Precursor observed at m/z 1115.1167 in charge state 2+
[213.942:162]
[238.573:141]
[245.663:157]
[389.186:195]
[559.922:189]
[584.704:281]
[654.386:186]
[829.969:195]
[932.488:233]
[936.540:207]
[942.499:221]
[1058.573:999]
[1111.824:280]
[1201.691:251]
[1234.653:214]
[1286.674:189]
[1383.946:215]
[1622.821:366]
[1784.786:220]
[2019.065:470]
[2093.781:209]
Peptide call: LPPK(+72.02)VESLESLYFTPIPAR (30%)
Observed mass: 2228.219 Da
Fragment matches:
* 654.386 = y6
* 1622.821 = y14
* 2019.065 = y17
* 1058.573 = y18(2+)
* 936.540 = b8

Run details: Sample species: Homo sapiens. Sample conditions: strain: HepG2; material: cells; health: hepatoblastoma; genotype: SIRT1 knockout; extract: lysine lactylation peptide enrichment (pan anti-Kla). Cleaved with trypsin. The instrument was Q Exactive HF, and the fragmentation method was HCD.